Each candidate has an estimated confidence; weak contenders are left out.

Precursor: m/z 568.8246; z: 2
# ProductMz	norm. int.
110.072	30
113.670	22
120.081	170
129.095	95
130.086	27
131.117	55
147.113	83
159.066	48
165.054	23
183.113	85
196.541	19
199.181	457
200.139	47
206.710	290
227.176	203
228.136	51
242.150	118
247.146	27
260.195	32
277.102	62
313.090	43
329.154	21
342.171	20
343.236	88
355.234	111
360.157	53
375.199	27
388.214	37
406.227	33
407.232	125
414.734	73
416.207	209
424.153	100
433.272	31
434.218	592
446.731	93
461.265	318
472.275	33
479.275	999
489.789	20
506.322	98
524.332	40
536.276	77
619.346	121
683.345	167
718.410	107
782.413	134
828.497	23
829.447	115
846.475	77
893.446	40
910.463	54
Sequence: ILQVFEM(+15.99)IK - 99%
Mods: oxidation on M7; Molecular formula: C53H89N11O14S; Monoisotopic mass: 1135.6311 Da; Precursor error: +3.1 ppm; Bond coverage: 7 of 8; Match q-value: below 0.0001; Protein match: tRNA(Ile2) 2-agmatinylcytidine synthetase TiaS (tiaS, A0A5C0XU96); Location: 225-233; Species: Pyrococcus furiosus; Neutral mass: 1135.635 Da; Residues whose order the peaks leave open: none
Matched peaks: 120.081 (Imm-F) | 130.086 (y1-NH3) | 147.113 (y1) | 199.181 (a2) | 227.176 (b2) | 260.195 (y2) | 343.236 (y3-CH4SO) | 355.234 (b3) | 407.232 (y3) | 424.153 (internal FEM(+15.99)) | 446.731 (y7-H2O^2+) | 472.275 (y4-CH4SO) | 536.276 (y4) | 619.346 (y5-CH4SO) | 683.345 (y5) | 718.410 (y6-CH4SO) | 782.413 (y6) | 846.475 (y7-CH4SO) | 893.446 (y7-NH3) | 910.463 (y7)

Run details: The biological source of the sample is Pyrococcus furiosus. Sample conditions: material: His-tag affinity eluate from cell lysate; genotype: His-tagged rpoD (RNA polymerase subunit D); treatment: pulldown bait: His-tagged RNA polymerase; time: 12 hours growth; medium: half-strength SME with yeast extract, peptone, pyruvate; setting: 95 °C, anaerobic. Proteins were proteolysed with trypsin. Mass spectrometer: Q Exactive HF.